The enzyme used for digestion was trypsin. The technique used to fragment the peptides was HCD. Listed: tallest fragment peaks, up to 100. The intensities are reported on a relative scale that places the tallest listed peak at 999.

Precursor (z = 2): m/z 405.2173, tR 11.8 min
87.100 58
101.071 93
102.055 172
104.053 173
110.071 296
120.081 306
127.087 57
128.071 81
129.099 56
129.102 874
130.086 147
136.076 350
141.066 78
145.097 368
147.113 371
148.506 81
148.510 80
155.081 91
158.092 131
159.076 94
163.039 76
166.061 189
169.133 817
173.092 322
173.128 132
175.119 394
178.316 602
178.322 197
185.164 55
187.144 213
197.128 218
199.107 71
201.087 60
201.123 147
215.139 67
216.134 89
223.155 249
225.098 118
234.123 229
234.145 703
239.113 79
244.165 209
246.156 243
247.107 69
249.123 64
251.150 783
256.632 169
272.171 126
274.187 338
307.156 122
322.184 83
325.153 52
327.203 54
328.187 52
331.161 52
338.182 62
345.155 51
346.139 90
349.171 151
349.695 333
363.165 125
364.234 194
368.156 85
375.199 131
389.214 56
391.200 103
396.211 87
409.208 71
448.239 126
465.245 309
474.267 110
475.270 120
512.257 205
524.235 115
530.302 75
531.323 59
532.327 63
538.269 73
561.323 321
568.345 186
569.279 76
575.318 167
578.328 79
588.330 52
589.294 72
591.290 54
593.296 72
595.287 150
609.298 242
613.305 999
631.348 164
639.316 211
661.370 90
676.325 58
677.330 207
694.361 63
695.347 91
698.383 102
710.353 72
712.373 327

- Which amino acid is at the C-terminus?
  The residue is arginine (R).

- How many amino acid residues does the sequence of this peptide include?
  Length: 7 residues.

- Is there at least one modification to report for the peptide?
  No, nothing to report.

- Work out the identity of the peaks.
  613.305 -> y5, 169.133 -> a2, 175.119 -> y1, 712.373 -> y6, 110.071 -> imm. H, 246.156 -> y2, 197.128 -> b2, 512.257 -> y4, 102.055 -> imm. E, 256.632 -> y4^2, 158.092 -> y1-NH3, 375.199 -> y3, 307.156 -> y5^2, 695.347 -> y6-NH3, 396.211 -> p-H2O^2, 368.156 -> int THE, 694.361 -> y6-H2O, 338.182 -> int VTH

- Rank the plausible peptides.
  PVTHEAR
Match probability: 99%

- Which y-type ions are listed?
  y1, y2, y3, y4, y5 and y6.

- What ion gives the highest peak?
  The peak at m/z 613.305 belongs to y5, i.e. the last 5 residues (THEAR), charge 1+.